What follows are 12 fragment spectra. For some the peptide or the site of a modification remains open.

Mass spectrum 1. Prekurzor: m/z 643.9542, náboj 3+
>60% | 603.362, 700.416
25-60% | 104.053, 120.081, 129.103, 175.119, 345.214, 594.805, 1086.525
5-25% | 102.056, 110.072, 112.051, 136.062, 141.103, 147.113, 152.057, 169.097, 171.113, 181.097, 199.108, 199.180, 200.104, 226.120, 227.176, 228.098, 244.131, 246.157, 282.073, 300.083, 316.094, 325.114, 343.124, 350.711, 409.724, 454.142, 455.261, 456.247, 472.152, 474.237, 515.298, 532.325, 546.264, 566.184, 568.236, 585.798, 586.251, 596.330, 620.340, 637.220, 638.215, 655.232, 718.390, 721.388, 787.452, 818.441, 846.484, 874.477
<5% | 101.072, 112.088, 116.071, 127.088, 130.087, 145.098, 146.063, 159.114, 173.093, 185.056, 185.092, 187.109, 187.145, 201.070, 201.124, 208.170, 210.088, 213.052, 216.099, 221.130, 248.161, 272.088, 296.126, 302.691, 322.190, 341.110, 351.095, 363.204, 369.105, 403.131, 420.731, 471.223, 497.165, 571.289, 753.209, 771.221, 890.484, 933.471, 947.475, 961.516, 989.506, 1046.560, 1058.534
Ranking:
* AS(+79.97)SDDNTILDPTFQPTK [40%]
* ASS(+79.97)DDNTILDPTFQPTK [35%]
* ASSDDNT(+79.97)ILDPTFQPTK [25%]
Peak identities (best match): immonium Q (101.07), y2-NH3²⁺ (116.07), immonium F (120.08), y1-H2O (129.10), y1-NH3 (130.09), y1 (147.11), b3-H3PO4 (228.10), y2 (248.16), b4-H3PO4 (343.12), y3 (345.21), y7²⁺ (409.72), y4-H2O (455.26), y4-NH3 (456.25), y5 (620.34), y6 (721.39), b7-H2O (753.21), b7 (771.22), y7 (818.44), y8 (933.47), y9 (1046.56)

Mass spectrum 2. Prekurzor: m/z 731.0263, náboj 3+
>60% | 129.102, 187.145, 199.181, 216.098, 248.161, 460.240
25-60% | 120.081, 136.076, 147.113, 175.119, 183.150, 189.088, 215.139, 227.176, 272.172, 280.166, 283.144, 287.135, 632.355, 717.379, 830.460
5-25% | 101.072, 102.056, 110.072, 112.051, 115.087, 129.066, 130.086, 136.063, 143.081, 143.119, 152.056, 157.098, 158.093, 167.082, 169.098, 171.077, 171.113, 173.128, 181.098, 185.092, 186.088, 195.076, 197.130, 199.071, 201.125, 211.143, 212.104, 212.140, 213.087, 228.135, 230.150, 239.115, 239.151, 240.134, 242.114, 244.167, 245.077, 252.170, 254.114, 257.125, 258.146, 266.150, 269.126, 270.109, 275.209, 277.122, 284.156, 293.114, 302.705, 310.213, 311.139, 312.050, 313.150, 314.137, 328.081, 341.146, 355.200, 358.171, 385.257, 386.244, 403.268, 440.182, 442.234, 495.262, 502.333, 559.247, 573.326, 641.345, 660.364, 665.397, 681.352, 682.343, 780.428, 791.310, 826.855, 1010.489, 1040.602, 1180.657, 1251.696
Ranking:
* TNAANSPSVAAS(+79.97)PLLGSLPDTK [90%]
* TNAANSPS(+79.97)VAASPLLGSLPDTK [5%]
Peak identities (best match): y1-H2O (129.10), y1-NH3 (130.09), y1 (147.11), b2-NH3 (199.07), b2 (216.10), y2-H2O (230.15), int. SVA-H2O (240.13), y2 (248.16), int. NAA (257.13), int. SVA (258.15), b3-H2O (269.13), b3-NH3 (270.11), b3 (287.14), int. PDT (314.14), b4-NH3 (341.15), int. PSVA (355.20), b4 (358.17), y4-H2O (442.23), y4 (460.24), b6 (559.25), y5 (573.33), y7 (717.38), y8 (830.46), y10 (1040.60), y12-H3PO4 (1180.66), y13-H3PO4 (1251.70)

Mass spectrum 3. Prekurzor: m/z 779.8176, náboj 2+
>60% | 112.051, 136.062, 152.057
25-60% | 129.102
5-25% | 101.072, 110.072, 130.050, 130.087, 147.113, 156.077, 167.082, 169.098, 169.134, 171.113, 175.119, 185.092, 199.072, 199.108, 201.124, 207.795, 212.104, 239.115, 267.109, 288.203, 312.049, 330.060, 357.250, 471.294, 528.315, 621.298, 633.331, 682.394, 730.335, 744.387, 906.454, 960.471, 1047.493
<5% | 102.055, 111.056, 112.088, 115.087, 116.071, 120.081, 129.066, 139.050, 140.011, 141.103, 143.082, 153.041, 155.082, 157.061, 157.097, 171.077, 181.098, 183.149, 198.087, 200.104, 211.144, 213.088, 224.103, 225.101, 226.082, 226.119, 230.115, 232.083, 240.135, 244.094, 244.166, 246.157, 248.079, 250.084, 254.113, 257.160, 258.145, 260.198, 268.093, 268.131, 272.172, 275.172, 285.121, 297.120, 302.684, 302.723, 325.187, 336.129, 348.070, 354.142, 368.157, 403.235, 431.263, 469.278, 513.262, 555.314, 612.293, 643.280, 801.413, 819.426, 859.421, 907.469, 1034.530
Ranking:
* (+42.01)-SSS(+79.97)QSTDSEGNPLK [30%]
* (+42.01)-S(+79.97)SSQSTDSEGNPLK [30%]
* (+42.01)-SS(+79.97)SQSTDSEGNPLK [25%]
* (+42.01)-SSSQS(+79.97)TDSEGNPLK [15%]
Peak identities (best match): immonium Q (101.07), a1 (102.06), y1-H2O (129.10), b1 (130.05), y1-NH3 (130.09), y1 (147.11), b2-H2O (199.07), y2 (260.20), y3 (357.25), y4 (471.29), y5 (528.32), y7 (744.39), y8 (859.42), y9 (960.47), y10 (1047.49)

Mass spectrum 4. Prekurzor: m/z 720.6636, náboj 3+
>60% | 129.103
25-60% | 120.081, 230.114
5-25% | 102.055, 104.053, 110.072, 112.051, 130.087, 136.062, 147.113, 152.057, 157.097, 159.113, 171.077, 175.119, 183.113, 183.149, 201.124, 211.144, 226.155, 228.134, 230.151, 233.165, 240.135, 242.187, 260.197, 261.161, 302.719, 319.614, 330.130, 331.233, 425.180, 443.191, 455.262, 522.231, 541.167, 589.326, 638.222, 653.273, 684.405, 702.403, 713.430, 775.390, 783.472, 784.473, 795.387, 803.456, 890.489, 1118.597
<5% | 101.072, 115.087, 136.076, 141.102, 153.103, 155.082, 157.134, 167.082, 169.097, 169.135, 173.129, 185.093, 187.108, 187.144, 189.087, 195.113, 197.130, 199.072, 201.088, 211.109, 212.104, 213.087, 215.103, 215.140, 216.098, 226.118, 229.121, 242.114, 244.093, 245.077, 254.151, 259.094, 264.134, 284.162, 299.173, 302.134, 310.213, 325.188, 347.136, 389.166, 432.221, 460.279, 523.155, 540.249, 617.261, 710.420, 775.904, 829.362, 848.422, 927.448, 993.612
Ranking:
* TSAS(+79.97)NPMSSVDLSTIEEALK [50%]
* TS(+79.97)ASNPMSSVDLSTIEEALK [40%]
* T(+79.97)SASNPMSSVDLSTIEEALK [10%]
Peak identities (best match): immonium E (102.06), immonium M (104.05), y1-H2O (129.10), y1-NH3 (130.09), y1 (147.11), b2-H2O (171.08), b2 (189.09), b3-H2O (242.11), y2-H2O (242.19), y2 (260.20), y3 (331.23), b5-H3PO4 (443.19), y4 (460.28), b5-H2O (523.16), b6-H3PO4 (540.25), b5 (541.17), y5 (589.33), b6 (638.22), y6-H2O (684.41), y6 (702.40), y7 (803.46), y8 (890.49), y10 (1118.60)

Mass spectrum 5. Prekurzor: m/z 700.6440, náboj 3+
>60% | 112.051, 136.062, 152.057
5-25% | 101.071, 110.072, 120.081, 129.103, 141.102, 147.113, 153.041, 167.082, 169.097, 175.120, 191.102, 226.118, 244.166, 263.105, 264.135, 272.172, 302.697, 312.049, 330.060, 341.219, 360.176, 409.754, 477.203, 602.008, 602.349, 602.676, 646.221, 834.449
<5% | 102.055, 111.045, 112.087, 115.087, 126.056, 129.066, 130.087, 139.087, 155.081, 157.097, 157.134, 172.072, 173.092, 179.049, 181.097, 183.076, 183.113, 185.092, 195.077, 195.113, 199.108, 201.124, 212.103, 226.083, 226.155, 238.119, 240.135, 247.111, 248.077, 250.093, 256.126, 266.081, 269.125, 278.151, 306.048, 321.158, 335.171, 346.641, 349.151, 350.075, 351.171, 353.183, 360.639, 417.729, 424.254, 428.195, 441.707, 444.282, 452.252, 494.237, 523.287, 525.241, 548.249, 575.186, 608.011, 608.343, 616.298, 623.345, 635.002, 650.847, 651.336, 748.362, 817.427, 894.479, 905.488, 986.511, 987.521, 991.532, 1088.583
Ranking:
* (+42.01)-S(+79.97)AS(+79.97)PAGAPPTGVAPNGPQPPK [85%]
Peak identities: immonium Q (101.07), y1-H2O (129.10), y1-NH3 (130.09), y1 (147.11), b2-H3PO4 (183.08), y2-H2O (226.16), y2 (244.17), y3 (341.22), b3-H3PO4 (350.08), y8²⁺ (417.73), y4-NH3 (452.25), b6-H3PO4 (575.19), b7-H3PO4 (646.22), y8-NH3 (817.43), y8 (834.45), y9 (905.49), y10-NH3 (987.52)

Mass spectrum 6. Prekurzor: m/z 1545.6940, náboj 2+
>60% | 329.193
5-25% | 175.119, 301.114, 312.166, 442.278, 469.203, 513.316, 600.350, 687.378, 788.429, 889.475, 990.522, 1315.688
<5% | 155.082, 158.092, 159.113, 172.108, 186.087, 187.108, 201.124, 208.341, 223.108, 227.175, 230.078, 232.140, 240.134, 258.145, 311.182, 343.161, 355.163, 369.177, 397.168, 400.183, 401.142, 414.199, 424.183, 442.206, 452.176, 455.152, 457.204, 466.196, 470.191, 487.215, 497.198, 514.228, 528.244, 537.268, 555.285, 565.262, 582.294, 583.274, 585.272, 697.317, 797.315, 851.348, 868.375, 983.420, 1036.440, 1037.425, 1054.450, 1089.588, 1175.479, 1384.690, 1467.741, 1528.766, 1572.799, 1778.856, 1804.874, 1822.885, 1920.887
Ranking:
* SVANDLNGNDAVSYSTS(+79.97)PEVTTTSSALPGR [85%]
* SVANDLNGNDAVSYS(+79.97)TSPEVTTTSSALPGR [5%]
Peak identities (best match): int. PG (155.08), y1-NH3 (158.09), a2 (159.11), y1 (175.12), int. AN (186.09), b2 (187.11), int. VT (201.12), int. ND (230.08), y2 (232.14), b3-H2O (240.13), b3 (258.15), int. AND (301.11), y3-H2O (311.18), y3-NH3 (312.17), y3 (329.19), int. NDL (343.16), b4-NH3 (355.16), int. VAND (400.18), int. NGND (401.14), int. ANDL (414.20), y4 (442.28), int. NDLN (457.20), b5-H2O (469.20), b5-NH3 (470.19), b5 (487.22), y5 (513.32), b6-H2O (582.29), b6-NH3 (583.27), y6 (600.35), y7 (687.38), b7-NH3 (697.32), y8 (788.43), b9-NH3 (868.38), y9 (889.48), y10 (990.52), b11-NH3 (1054.45), y11 (1089.59), y13 (1315.69), y16-H3PO4 (1572.80), y18-H3PO4 (1822.89)

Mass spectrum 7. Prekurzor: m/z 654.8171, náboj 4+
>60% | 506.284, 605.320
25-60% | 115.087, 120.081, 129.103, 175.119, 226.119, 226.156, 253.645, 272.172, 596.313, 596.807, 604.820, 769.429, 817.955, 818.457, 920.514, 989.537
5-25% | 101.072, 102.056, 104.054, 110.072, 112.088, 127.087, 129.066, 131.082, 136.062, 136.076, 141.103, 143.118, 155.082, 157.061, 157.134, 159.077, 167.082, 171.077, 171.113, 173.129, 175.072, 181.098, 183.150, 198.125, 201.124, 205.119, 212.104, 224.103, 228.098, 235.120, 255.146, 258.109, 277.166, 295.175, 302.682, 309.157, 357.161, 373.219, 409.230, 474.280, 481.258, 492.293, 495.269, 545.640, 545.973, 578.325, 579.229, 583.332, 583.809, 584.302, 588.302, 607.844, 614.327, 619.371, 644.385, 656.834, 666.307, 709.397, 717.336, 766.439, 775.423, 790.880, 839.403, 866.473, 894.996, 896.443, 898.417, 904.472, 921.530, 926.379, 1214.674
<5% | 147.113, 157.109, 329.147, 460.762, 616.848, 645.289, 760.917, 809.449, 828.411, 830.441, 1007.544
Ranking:
* SSTPQMGGISGTSIPKS(+79.97)PGFLPHPR [90%]
Peak identities: immonium Q (101.07), immonium M (104.05), immonium H (110.07), immonium R-NH3 (112.09), immonium F (120.08), b2-H2O (157.06), y1-H2O (157.11), b2 (175.07), y1 (175.12), y3²⁺ (205.12), y4²⁺ (253.65), y2-NH3 (255.15), b3-H2O (258.11), y2 (272.17), int. PQM (357.16), y3 (409.23), y8²⁺ (460.76), y9-H3PO4²⁺ (495.27), y4 (506.28), y11-H3PO4²⁺ (607.84), y5 (619.37), y11²⁺ (656.83), y6 (766.44), y8 (920.51), y9-H3PO4 (989.54), y11-H3PO4 (1214.67)

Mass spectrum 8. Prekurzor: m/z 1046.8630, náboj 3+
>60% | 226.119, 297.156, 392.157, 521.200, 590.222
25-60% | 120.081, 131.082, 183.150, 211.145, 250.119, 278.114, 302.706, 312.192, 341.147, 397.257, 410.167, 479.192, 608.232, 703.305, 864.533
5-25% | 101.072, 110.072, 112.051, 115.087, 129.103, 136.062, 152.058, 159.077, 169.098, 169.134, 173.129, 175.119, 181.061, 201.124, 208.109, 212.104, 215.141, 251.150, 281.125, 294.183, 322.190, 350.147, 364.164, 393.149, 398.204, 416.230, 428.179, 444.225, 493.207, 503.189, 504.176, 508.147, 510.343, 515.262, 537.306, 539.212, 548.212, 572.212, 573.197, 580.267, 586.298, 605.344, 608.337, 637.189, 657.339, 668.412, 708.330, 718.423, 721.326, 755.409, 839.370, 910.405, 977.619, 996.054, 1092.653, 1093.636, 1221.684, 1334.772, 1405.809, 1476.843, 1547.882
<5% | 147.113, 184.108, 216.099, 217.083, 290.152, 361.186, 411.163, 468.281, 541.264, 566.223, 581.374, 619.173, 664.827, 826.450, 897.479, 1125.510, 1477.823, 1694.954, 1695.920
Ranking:
* (+42.01)-SS(+79.97)PNESLPITPQAFAAALEDLPVSALHLK [80%]
* (+42.01)-S(+79.97)SPNESLPITPQAFAAALEDLPVSALHLK [10%]
Peak identities (best match): immonium Q (101.07), immonium H (110.07), immonium F (120.08), y1-H2O (129.10), y1 (147.11), int. AFA (290.15), int. PIT-H2O (294.18), int. PQA (297.16), int. PIT (312.19), int. ALH (322.19), int. PNE (341.15), int. AFAA (361.19), y3 (397.26), int. TPQA (398.20), b4-H3PO4 (410.17), int. PNES (428.18), int. PQAF (444.23), int. PVSAL (468.28), b4 (508.15), y4 (510.34), int. PQAFA (515.26), int. PITPQ (537.31), b5-H3PO4 (539.21), int. PNESL (541.26), y5 (581.37), int. PQAFAA (586.30), int. PVSALH (605.34), b5-H2O (619.17), b5 (637.19), y6 (668.41), y8 (864.53), y9 (977.62), y19²⁺ (996.05), y10 (1092.65), y11 (1221.68), y12 (1334.77), y13 (1405.81), y14 (1476.84), y15 (1547.88), y16 (1694.95)

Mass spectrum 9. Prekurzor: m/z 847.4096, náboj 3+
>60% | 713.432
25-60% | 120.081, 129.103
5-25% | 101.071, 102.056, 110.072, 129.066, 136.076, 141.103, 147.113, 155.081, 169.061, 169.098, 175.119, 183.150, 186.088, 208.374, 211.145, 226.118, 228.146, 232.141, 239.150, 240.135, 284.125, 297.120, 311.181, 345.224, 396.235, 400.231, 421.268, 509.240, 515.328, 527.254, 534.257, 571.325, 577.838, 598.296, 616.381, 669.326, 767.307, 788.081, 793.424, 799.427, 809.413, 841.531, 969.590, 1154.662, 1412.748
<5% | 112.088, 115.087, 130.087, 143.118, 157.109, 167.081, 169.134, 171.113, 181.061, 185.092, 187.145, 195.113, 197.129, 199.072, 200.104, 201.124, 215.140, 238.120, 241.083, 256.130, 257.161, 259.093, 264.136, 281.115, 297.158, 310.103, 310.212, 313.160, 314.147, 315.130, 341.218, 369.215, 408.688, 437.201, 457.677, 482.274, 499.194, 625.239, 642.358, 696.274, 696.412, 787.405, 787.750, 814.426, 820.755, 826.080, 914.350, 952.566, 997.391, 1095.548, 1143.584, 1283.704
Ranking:
* RAT(+79.97)TDAAM(+15.99)TLEEGQQKPTGILGR [80%]
* RATT(+79.97)DAAM(+15.99)TLEEGQQKPTGILGR [20%]
Peak identities (best match): immonium Q (101.07), immonium E (102.06), immonium R-NH3 (112.09), int. GI-CO (143.12), y1-H2O (157.11), int. GI (171.11), y1 (175.12), int. GQ (186.09), int. TL-CO (187.15), int. TL-H2O (197.13), int. TL (215.14), b2 (228.15), y2 (232.14), int. PTG-H2O (238.12), int. EE-H2O (241.08), int. PTG (256.13), int. QK (257.16), int. EE (259.09), b5-H3PO4²⁺ (264.14), int. EGQ-H2O (297.12), b3-H3PO4 (311.18), int. GQQ (314.15), int. EGQ (315.13), int. GILG (341.22), y3 (345.22), int. PTGI (369.22), b8-H3PO4²⁺ (408.69), y8²⁺ (421.27), b8²⁺ (457.68), int. QQKP (482.27), b9-H2O²⁺ (499.19), y5 (515.33), b5-H3PO4 (527.25), y11²⁺ (577.84), b6-H3PO4 (598.30), y6 (616.38), b5 (625.24), y12²⁺ (642.36), b7-H3PO4 (669.33), b6 (696.27), y7-NH3 (696.41), y7 (713.43), b7 (767.31), precursor-CH4SO³⁺ (826.08), y8 (841.53), b8 (914.35), y9-NH3 (952.57), y9 (969.59), b9-H2O (997.39), y22-H3PO4²⁺ (1143.58), y11 (1154.66), y12 (1283.70), y13 (1412.75)

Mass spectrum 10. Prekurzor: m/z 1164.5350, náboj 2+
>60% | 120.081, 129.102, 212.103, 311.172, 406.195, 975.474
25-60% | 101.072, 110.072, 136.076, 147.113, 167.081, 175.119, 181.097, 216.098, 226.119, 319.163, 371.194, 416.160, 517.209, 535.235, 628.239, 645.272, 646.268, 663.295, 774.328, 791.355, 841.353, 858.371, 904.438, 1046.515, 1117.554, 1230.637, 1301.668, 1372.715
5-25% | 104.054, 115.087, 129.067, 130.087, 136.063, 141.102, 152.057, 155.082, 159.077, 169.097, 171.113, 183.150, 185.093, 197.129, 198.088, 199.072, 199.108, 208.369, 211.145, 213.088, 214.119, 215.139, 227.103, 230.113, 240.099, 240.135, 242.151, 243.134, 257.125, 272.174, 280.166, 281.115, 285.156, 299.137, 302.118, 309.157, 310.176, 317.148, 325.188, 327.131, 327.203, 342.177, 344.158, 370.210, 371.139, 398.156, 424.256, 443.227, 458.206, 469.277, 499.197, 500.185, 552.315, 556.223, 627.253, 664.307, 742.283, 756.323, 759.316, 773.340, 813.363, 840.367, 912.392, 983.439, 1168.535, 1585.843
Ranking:
* SMT(+79.97)NTGANVAALAAALQQESGDK [40%]
* SMTNT(+79.97)GANVAALAAALQQESGDK [30%]
* S(+79.97)MTNTGANVAALAAALQQESGDK [25%]
Peak identities (best match): immonium Q (101.07), immonium M (104.05), y1-H2O (129.10), y1-NH3 (130.09), y1 (147.11), int. TGA-H2O (212.10), int. AAA (214.12), int. TGA (230.11), int. VAA (242.15), int. ANV (285.16), b3-H3PO4 (302.12), y3 (319.16), int. AALA (327.20), int. GANV (342.18), int. NTGA (344.16), int. LQQ (370.21), y4 (406.20), b4-H3PO4 (416.16), b5-H3PO4 (517.21), y5 (535.24), b7-H3PO4 (645.27), y6-NH3 (646.27), y6 (663.30), b8-H3PO4 (759.32), y7-H2O (773.34), y7-NH3 (774.33), y7 (791.36), b9-H3PO4 (858.37), y8 (904.44), y9 (975.47), y10 (1046.52), y11 (1117.55), y12 (1230.64), y13 (1301.67), y14 (1372.72), y16 (1585.84)

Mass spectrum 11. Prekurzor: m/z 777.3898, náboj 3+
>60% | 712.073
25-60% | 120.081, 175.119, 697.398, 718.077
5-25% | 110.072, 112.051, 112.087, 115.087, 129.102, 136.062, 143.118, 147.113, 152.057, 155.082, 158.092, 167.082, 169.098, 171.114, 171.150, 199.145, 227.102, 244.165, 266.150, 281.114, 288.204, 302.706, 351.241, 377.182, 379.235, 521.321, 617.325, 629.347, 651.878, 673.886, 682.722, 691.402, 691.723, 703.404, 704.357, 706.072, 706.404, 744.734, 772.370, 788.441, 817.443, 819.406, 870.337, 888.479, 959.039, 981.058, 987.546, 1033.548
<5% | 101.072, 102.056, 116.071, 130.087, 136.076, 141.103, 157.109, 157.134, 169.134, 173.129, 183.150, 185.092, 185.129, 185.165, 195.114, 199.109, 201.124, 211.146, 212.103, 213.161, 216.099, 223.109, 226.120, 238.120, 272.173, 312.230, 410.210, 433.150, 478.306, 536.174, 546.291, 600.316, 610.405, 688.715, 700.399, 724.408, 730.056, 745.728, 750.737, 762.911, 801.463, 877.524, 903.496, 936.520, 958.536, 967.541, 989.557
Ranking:
* VVIAARPTS(+79.97)AQGGRPTS(+79.97)AFKR [40%]
* VVIAARPT(+79.97)SAQGGRPTS(+79.97)AFKR [30%]
* VVIAARPTS(+79.97)AQGGRPT(+79.97)SAFKR [10%]
* VVIAARPT(+79.97)SAQGGRPT(+79.97)SAFKR [5%]
Peak identities (best match): immonium Q (101.07), immonium R-NH3 (112.09), immonium F (120.08), y1-H2O (157.11), y1-NH3 (158.09), a2 (171.15), y1 (175.12), b2 (199.15), b3 (312.23), y4 (521.32), b6 (610.41), y12-H3PO4²⁺ (629.35), b14-H3PO4²⁺ (673.89), precursor-H3PO4³⁺ (744.73), y7-H3PO4 (788.44), b9-H3PO4 (877.52)

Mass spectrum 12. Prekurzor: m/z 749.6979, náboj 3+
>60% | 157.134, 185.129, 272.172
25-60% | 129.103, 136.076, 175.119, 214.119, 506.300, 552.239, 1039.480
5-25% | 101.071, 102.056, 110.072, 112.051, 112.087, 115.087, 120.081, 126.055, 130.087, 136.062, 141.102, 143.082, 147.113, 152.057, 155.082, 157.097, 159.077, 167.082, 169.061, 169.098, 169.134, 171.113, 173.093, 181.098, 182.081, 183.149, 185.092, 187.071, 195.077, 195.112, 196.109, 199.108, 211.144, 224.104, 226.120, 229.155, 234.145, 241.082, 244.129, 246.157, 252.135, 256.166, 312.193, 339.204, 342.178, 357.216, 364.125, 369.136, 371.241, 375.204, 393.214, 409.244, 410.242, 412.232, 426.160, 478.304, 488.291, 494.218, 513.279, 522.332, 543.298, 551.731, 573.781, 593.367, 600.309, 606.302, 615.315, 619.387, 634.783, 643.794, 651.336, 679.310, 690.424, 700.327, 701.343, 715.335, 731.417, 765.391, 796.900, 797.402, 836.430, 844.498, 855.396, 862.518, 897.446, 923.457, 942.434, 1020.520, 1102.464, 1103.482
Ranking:
* IAATPPPTIIAPSGM(+15.99)DSTAS(+79.97)PR [95%]
Peak identities: immonium R-NH3 (112.09), a2 (157.13), y1 (175.12), b2 (185.13), int. AAT-H2O (226.12), int. AAT (244.13), b3 (256.17), y2 (272.17), int. PTI (312.19), b4-H2O (339.20), b4 (357.22), int. TPPP (393.21), int. PPTI (409.24), y4-H3PO4 (412.23), int. PPPTI (506.30), y5-H3PO4 (513.28), int. PPTII (522.33), y11-H3PO4²⁺ (552.24), int. PPTIIA (593.37), y6-H3PO4 (600.31), int. PPPTII (619.39), y7-H3PO4 (715.34), b8-H2O (731.42), b9-H2O (844.50), y11-H3PO4 (1103.48)

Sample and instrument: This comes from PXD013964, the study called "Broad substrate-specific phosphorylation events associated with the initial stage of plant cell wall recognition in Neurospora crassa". Species sampled: Neurospora crassa. The peptides come from proteins digested with trypsin. Instrument | Q Exactive.